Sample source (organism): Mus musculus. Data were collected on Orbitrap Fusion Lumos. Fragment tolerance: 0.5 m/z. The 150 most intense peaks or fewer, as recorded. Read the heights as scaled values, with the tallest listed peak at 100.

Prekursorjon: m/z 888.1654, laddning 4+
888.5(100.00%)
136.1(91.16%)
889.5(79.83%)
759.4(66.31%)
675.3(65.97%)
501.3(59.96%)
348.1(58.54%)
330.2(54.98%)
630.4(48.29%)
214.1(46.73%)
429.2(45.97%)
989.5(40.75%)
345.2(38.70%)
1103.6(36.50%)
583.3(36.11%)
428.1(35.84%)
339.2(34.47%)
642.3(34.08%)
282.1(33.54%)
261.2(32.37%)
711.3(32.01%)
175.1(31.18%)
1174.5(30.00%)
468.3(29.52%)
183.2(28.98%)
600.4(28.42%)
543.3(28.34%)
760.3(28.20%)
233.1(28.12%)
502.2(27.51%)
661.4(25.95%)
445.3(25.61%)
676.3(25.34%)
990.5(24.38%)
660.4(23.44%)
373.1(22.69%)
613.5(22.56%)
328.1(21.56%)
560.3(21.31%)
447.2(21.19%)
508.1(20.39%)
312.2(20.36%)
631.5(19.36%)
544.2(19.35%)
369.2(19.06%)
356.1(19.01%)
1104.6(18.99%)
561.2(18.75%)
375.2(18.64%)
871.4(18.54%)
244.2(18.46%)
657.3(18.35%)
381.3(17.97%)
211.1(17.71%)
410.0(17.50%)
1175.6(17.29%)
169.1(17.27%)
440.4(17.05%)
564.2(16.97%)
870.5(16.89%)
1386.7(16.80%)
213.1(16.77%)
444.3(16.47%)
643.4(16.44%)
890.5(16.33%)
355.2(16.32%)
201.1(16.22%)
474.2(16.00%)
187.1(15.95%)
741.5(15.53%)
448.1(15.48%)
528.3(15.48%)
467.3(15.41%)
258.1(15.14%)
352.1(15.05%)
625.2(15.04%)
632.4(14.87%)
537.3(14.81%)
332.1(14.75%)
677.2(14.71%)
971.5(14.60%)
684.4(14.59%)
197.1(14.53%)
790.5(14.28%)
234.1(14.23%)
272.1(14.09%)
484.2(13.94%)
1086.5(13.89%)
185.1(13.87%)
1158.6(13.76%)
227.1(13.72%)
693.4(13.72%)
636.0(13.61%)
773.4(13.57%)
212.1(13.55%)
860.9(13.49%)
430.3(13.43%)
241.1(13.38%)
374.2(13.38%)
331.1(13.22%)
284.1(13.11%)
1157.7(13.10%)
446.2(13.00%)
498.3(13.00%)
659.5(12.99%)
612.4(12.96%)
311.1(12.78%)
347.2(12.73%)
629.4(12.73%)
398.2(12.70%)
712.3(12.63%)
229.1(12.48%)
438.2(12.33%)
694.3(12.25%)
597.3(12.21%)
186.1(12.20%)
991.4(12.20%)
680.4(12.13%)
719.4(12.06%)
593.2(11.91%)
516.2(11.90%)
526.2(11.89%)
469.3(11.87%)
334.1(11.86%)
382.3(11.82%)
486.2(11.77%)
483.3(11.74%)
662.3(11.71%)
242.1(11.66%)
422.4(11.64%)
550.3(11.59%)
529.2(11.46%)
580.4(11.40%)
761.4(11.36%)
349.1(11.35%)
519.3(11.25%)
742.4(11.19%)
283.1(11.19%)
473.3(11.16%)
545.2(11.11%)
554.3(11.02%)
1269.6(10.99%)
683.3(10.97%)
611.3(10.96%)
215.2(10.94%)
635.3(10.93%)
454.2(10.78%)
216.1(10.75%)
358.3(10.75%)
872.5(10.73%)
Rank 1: VNPYSVIDITPLQEDQPSS(ph)PDANTEEEGVGLR - weak, 45%; else VNPYSVIDIT(ph)PLQEDQPSSPDANTEEEGVGLR - very weak, 35%; else VNPYSVIDITPLQEDQPS(ph)SPDANTEEEGVGLR - very weak, 15%
Taxon: Mus musculus
Neutral mass: 3548.632 Da
Fragment annotation for the leading candidate: 175.1 is y1; 345.2 is y3; 444.3 is y4; 501.3 is y5; 630.4 is y6; 759.4 is y7; 989.5 is y9; 1103.6 is y10; 1174.5 is y11; 1386.7 is y13; 214.1 is b2; 311.1 is b3; 474.2 is b4; 660.4 is b6; 773.4 is b7; 483.3 is y5-H2O; 612.4 is y6-H2O; 741.5 is y7-H2O; 971.5 is y9-H2O; 197.1 is b2-NH3; 543.3 is b5-H2O; 870.5 is b8-H2O or y8-H2O; 136.1 is immonium Y; 631.5 is y6 isotope; 760.3 is y7 isotope; 990.5 is y9 isotope; 1104.6 is y10 isotope; 1175.6 is y11 isotope